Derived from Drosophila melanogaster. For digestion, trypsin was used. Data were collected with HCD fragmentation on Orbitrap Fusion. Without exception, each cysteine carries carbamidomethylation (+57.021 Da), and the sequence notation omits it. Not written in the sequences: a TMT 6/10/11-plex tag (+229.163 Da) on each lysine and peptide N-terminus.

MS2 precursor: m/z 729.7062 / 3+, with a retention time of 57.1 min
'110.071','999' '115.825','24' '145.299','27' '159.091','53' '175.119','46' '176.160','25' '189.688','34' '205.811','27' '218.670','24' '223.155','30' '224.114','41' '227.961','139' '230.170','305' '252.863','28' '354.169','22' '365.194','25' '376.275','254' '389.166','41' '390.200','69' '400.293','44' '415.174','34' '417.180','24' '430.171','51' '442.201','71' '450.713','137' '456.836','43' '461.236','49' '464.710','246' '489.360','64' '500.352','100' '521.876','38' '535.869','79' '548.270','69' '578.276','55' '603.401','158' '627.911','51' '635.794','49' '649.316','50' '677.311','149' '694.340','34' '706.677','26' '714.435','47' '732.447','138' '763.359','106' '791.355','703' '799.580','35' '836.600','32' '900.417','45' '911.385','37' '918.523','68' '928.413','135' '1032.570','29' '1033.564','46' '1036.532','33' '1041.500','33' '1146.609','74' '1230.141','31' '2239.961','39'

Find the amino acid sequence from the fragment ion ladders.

The uncharged mass of the precursor at m/z 729.7062 (3+) is 2186.097 Da.

Reading from the C-terminal end, the y series starts at water plus a proton (19.018):
y1 376.275: +357.257 = K(+229.16)
y2 489.360: +113.085 = L/I
y3 603.401: +114.041 = N
y4 732.447: +129.046 = E
y5 918.523: +186.076 = W
y6 1032.570: +114.047 = N
y7 1146.609: +114.039 = N
Delta (MH+ - last y): 1040.50 = an open gap

b fragments, read from the N-terminus, starting with one proton (1.007):
b1 390.200: +389.193 = C(+57.02) with the terminal +229.16
b2 461.236: +71.036 = A
b3 548.270: +87.034 = S
b4 677.311: +129.041 = E
b5 791.355: +114.044 = N
b6 928.413: +137.058 = H
b7 1041.500: +113.087 = L/I

CASENHINNWENIK is the matched peptide, and its calculated mass is 2186.094 Da. Caveat: nothing in these steps tells L from I.

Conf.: 99%
Marked peaks:
Imm-H	110.07
b5	791.36
tag ion	230.17
y1	376.28
b6++	464.71
y3	603.40
b4	677.31
y4	732.45
b6	928.41
a5	763.36
y7	1146.61
b1	390.20
b3	548.27
y5	918.52
y2	489.36
b8++	578.28
Imm-W	159.09
NWE internal	430.17
a4	649.32
b2	461.24
y4-H2O	714.44
a6	900.42
b6-NH3	911.39
NNW internal	415.17
b7	1041.50
y6	1032.57
NHI internal	365.19